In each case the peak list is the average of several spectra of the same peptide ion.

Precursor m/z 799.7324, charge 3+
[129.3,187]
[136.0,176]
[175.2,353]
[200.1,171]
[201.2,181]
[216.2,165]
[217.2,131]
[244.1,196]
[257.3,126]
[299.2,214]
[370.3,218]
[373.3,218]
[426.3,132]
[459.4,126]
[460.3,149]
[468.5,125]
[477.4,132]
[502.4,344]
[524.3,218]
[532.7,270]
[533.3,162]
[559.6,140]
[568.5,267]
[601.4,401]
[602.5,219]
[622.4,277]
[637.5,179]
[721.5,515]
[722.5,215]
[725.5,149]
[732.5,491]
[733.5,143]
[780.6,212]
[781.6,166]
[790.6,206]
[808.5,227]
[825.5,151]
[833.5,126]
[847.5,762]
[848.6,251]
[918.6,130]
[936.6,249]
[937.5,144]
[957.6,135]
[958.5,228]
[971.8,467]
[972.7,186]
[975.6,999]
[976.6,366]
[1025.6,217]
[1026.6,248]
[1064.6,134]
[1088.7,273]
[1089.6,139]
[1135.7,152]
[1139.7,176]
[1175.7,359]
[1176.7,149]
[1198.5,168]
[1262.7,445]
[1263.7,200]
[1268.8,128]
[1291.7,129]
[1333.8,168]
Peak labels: y_1 (175.2); a_2 (216.2); b_2 (244.1); y_3 (373.3); y_4 (502.4); b_10^2 (568.5); y_5 (601.4); b_5 (622.4); b_6 (721.5); b_6+i (722.5); y_6 (732.5); y_6+i (733.5); b_7 (808.5); b_15^2 (833.5); y_7 (847.5); y_7+i (848.6); b_8-H2O (918.6); b_8 (936.6); b_8+i (937.5); y_8-H2O (957.6); y_8-NH3 (958.5); y_8 (975.6); y_8+i (976.6); b_9 (1064.6); y_9 (1088.7); y_9+i (1089.6); b_10 (1135.7); y_10 (1175.7); y_10+i (1176.7); y_11 (1262.7); y_11+i (1263.7); b_12-H2O (1291.7); y_12 (1333.8)
Shortlist:
  NELHQVSQQASSIQDMVEVVR (prob. 0.99)
Mods: none
Calculated monoisotopic mass: 2396.1754 Da
Share of listed intensity explained: 62%
Cleavages seen: 16 of 20
Order taken from the database: N1-E2, L3-Q5

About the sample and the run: organism=Zea mays. Spectra were acquired by HCD fragmentation. Fragment m/z values are accurate only to about 0.5.